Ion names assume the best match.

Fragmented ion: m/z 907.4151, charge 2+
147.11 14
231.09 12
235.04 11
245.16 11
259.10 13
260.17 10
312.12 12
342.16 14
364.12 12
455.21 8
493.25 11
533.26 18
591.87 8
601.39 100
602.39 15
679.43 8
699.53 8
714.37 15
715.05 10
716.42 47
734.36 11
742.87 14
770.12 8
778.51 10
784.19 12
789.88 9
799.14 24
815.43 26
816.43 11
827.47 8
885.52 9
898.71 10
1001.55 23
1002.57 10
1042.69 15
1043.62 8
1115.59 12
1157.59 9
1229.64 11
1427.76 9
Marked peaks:
147.11  y1
231.09  a2
259.10  b2
312.12  b3-H2O
601.39  y5
602.39  y5 isotope
714.37  y12²⁺
716.42  y6
742.87  y13²⁺
778.51  y14²⁺
815.43  y7
816.43  y7 isotope
898.71  parent-H2O²⁺
1001.55  y8
1002.57  y8 isotope
1115.59  y9
1229.64  y10
1427.76  y12
Proposed peptide: EEAGPTNNWVDPN(+0.98)ELK [0.90]
Modified residues: deamidation on N13
Elemental formula: C78H116N20O30
Matched intensity: 60%
Cleavages seen: 10 of 15
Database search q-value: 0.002
Measured neutral mass: 1812.816 Da

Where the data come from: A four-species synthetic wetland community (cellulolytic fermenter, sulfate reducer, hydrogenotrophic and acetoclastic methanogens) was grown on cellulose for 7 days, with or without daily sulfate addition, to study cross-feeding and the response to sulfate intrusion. Experimental condition: organism: Ruminiclostridium cellulolyticum + Desulfovibrio vulgaris + Methanospirillum hungatei + Methanosaeta concilii; strain: H10 + Hildenborough + JF-1 + GP6; material: cells (quad-culture cell pellet); medium: modified VM medium with 10 g/L cellulose. Proteolysis: trypsin. How were the spectra acquired? On LTQ Orbitrap Elite, using HCD. Expect fragment mass errors of up to 0.5 m/z.